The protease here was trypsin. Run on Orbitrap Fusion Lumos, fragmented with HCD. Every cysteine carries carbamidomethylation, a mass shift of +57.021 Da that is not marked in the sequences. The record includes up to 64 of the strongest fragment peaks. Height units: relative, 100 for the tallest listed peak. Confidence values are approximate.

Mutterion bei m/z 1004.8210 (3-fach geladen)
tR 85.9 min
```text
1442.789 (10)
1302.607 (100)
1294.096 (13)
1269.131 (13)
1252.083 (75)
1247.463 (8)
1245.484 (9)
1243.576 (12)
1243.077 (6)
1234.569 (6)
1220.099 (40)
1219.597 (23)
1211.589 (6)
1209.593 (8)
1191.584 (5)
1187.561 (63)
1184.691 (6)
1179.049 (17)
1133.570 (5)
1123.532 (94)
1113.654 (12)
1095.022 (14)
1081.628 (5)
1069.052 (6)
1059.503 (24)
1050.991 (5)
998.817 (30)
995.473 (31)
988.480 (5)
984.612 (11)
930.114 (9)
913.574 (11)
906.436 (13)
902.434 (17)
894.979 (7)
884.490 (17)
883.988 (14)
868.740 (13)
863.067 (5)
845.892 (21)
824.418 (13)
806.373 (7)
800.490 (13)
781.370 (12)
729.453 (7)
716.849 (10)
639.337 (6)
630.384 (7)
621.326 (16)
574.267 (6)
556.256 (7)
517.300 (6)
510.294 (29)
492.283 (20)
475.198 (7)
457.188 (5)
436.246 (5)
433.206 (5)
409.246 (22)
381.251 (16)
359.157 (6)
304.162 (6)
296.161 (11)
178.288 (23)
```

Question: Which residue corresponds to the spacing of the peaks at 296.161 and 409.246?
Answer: Taking the difference yields 113.085, in agreement with leucine or isoleucine (L/I), residue mass 113.084.

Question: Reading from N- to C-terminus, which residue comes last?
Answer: Arginine, symbol R.

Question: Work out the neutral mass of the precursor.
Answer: Neutral mass: 3011.441 Da; formula: (m/z − 1.00728) × 3.

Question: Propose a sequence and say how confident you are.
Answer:
- (pyro)-QIALTEQGAQWLEENREQVEMIEER - 99%

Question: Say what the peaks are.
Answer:
mz,ion
304.162,y2 +ER
433.206,y3 +E
806.373,y6 +EMI
716.849,y11++
781.370,y12++ +E
845.892,y13++ +E
902.434,y14++ +L
995.473,y15++ +W
1059.503,y16++ +Q
1095.022,y17++ +A
1123.532,y18++ +G
1187.561,y19++ +Q
1252.083,y20++ +E
1302.607,y21++ +T
906.436,y22+++ +L
930.114,y23+++ +A
296.161,b3 +(pyro)-QIA
409.246,b4 +L
510.294,b5 +T
639.337,b6 +E
824.418,b8 +QG
1209.593,b11 +AQW
1050.991,y16-NH3++
1179.049,y19-NH3++
1243.077,y20-H2O++
1243.576,y20-NH3++
1294.096,y21-NH3++
492.283,b5-H2O
621.326,b6-H2O
1191.584,b11-H2O
381.251,a4
998.817,p-H2O+++
359.157,internal-TEQ